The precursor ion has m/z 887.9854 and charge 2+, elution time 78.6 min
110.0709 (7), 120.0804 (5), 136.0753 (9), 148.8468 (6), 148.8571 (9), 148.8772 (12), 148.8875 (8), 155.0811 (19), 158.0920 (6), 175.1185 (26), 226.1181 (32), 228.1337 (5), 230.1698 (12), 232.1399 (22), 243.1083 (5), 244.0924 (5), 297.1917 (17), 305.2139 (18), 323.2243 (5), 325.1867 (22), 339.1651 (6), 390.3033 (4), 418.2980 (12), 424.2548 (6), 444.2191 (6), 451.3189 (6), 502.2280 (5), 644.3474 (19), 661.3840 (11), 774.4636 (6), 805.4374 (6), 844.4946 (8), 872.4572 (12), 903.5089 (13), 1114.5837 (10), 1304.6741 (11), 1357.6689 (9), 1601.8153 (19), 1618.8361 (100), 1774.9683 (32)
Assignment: [+304.2071]-LNELEVENQNLR
Assignment confidence: very strong, 99%
Other candidates: none found
Mods: a TMTpro tag on the N-terminus
Calculated mass: 1773.9546 Da
Matched intensity: 32%
Bonds covered: 6 of 11
From protein: Pleckstrin homology domain-containing family H member 2 (Plekhh2, Q8C115)
Position in protein: 138-149
Order taken from the database: N2-E3, V6-E7, N8-L11
Fragment assignments: [(1774.9683, "prec"), (175.1185, "y1"), (644.3474, "y5"), (305.2139, "whole tag"), (903.5089, "b5"), (418.2980, "b1"), (872.4572, "y7"), (661.3840, "b3"), (1114.5837, "y9"), (1357.6689, "y11"), (158.0920, "y1-NH3"), (774.4636, "b4"), (390.3033, "a1")]

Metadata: Origin (species): Mus musculus. The sample: material: chondrocytes; extract: total protein (unenriched); fraction: 05. Enzyme: trypsin. Mass spectrometer: Orbitrap Fusion Lumos.